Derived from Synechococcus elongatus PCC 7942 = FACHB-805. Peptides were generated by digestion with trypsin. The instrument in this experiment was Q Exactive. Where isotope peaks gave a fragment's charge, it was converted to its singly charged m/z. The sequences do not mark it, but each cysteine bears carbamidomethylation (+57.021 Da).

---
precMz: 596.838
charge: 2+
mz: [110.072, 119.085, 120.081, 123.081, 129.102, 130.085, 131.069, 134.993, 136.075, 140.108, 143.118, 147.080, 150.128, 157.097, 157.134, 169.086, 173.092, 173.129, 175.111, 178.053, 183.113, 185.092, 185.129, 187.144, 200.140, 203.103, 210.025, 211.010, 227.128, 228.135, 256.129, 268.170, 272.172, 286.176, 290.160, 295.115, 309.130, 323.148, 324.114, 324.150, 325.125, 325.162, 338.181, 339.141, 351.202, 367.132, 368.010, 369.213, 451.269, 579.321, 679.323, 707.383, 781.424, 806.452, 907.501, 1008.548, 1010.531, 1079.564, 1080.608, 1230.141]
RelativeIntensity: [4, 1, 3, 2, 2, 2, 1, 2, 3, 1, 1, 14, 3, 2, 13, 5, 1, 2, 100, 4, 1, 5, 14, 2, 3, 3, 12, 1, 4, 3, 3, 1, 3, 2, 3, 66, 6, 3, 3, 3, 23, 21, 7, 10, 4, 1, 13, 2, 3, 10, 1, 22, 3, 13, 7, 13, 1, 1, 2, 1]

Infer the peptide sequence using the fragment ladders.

A neutral mass of 1191.661 Da follows from the precursor at m/z 596.838 with charge 2+.

y series, read from the C-terminus, beginning at water plus a proton (19.018):
y2 338.181: +319.163 = maybe R + Y; order not shown
y3 451.269: +113.088 = L/I
y4 579.321: +128.052 = Q
y5 707.383: +128.062 = Q
y6 806.452: +99.069 = V
y7 907.501: +101.049 = T
y8 1008.548: +101.047 = T
Between the last y ion and the whole peptide (MH+): 184.12 = maybe A + L/I; order not shown

b series from the N-terminal end, starting value H+ (1.007):
b2 185.129: +184.122 = maybe A + L/I; order not shown
b3 286.176: +101.047 = T

What the steps support is {184.122}TTVQQL{319.163}; they leave the rest open. L stands for leucine or isoleucine, which have the same mass.

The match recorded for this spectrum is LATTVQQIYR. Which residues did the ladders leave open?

Gap 184.122 -> LA (184.121)
Gap 319.163 -> YR (319.164)
The whole peptide comes to 1191.661 Da, against 1191.661 measured.

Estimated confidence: 0.99
Assignments: 136.075 immonium Y; 157.134 a2; 185.129 b2; 286.176 b3; 338.181 y2; 369.213 b4-H2O; 451.269 y3; 579.321 y4; 707.383 y5; 806.452 y6; 907.501 y7; 1008.548 y8